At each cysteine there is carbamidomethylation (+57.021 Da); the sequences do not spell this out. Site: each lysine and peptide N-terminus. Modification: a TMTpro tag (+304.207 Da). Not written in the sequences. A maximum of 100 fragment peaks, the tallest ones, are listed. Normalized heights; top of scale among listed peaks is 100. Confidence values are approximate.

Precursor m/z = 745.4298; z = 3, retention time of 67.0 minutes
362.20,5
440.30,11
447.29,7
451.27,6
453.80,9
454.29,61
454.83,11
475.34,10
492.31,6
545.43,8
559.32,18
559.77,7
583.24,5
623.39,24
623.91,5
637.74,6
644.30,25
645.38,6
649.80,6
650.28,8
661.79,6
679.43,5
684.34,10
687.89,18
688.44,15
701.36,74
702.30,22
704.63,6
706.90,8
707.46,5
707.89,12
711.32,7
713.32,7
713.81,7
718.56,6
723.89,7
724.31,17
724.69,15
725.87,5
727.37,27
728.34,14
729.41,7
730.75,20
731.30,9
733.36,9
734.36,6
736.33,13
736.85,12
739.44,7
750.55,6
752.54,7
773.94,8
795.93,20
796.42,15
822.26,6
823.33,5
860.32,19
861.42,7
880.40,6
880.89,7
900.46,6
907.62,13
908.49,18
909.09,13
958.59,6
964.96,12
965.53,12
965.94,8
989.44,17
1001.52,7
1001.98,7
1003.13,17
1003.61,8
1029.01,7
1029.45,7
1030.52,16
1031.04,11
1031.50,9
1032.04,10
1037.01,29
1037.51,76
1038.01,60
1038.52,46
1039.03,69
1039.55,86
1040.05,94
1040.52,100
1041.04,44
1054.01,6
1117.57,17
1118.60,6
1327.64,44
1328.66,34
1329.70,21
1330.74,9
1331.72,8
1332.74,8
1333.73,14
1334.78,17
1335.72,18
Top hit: GLKPLQEDTPQLMR, almost certain
Modified residues: only the fixed ones; Formula: C86[13C]14H170N22[15N]4O28S; Error: -3.3 ppm; From protein: Ras association domain-containing protein 2 (RASSF2, P50749); Position in protein: 129-142; Protein's organism: Homo sapiens; Order taken from the database: P4-Q6, D8-T9, P10-Q11
Annotated peaks: 362.20 b1; 447.29 a2; 454.29 b3++; 475.34 b2; 559.32 y9++ or b5++; 623.39 b6++; 644.30 y5; 645.38 y5 isotope; 687.89 b7++; 727.37 y6-H2O; 728.34 y6-H2O isotope; 795.93 b9++; 860.32 y7; 861.42 y7 isotope; 880.40 y12++; 907.62 b3; 908.49 b11++; 965.53 b12++; 989.44 y8; 1030.52 b13++; 1117.57 y9 or b5; 1327.64 y11; 1328.66 y11 isotope

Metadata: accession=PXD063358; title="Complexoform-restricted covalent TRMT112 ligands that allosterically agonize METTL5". Sample source (organism): Homo sapiens. Experimental condition: strain: Ramos; material: cells; extract: streptavidin enrichment of probe-labelled proteins (protein-directed ABPP); method: TMT multiplex, MS3, Orbitrap; multiplexed conditions: DMSO or competitors FWG-1A, FWG-1B, FWG-2A, FWG-2B (50 µM, 3 h) followed by alkyne probes FWG-3A, FWG-3B, FWG-4A, FWG-4B (10 µM, 1 h); fraction: 08. Protease used: trypsin. Fragmentation technique: CID. Low-resolution MS/MS; allow 0.5 m/z on fragment masses.